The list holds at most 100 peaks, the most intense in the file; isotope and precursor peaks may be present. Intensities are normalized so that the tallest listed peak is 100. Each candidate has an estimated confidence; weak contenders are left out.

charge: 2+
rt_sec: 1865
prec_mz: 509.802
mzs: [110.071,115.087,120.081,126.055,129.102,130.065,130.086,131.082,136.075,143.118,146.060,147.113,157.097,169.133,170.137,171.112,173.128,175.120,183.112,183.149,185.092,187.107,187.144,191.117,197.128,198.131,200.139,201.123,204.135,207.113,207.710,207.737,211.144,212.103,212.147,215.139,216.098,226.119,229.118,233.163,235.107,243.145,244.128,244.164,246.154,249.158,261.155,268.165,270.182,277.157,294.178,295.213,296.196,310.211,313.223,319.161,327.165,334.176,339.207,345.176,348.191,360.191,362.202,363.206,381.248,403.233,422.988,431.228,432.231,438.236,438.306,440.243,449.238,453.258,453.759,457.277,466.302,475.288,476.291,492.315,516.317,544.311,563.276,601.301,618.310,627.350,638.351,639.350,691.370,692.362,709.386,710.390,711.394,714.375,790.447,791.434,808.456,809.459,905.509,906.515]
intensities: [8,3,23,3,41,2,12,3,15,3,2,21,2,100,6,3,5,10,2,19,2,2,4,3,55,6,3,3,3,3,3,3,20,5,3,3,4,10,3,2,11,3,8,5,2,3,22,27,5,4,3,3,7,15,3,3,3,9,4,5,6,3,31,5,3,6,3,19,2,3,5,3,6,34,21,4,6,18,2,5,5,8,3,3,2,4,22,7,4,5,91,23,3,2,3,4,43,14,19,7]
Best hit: IPVAYLTNK
Estimated confidence: 99%
Modifications: none
Matched intensity: 81%
Cleavages seen: 8 of 8
What each peak is: 169.133 is internal-PV-28, 709.386 is y6, 197.128 is internal-PV, 808.456 is y7, 129.102 is y1-18, 453.258 is y8^2, 362.202 is y3, 268.165 is internal-PVA, 710.390 is y6+i, 638.351 is y5, 261.155 is y2, 453.759 is y8^2+i, 147.113 is y1, 211.144 is b2, 183.149 is a2, 431.228 is internal-PVAY, 905.509 is y8, 475.288 is y4, 136.075 is Imm-Y, 310.211 is b3, 809.459 is y7+i, 130.086 is y1-17, 235.107 is internal-AY, 334.176 is internal-VAY, 244.128 is y2-17, 544.311 is b5, 906.515 is y8+i, 639.350 is y5+i, 348.191 is internal-AYL, 198.131 is internal-PV+i, 449.238 is internal-AYLT, 170.137 is internal-PV-28+i, 345.176 is y3-17, 692.362 is y6-17, 516.317 is a5, 363.206 is y3+i, 457.277 is y4-18, 691.370 is y6-18, 216.098 is internal-TN, 277.157 is internal-YL, 187.144 is internal-LT-28, 791.434 is y7-17, 711.394 is y6+2i, 381.248 is b4, 207.113 is internal-AY-28, 790.447 is y7-18, 215.139 is internal-LT, 212.147 is b2+i, 143.118 is internal-VA-28, 249.158 is internal-YL-28, 243.145 is y2-18, 171.112 is internal-VA, 432.231 is internal-PVAY+i, 476.291 is y4+i

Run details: The protein sample was treated with trypsin for digestion. Spectra were acquired by HCD fragmentation; the instrument was Q Exactive.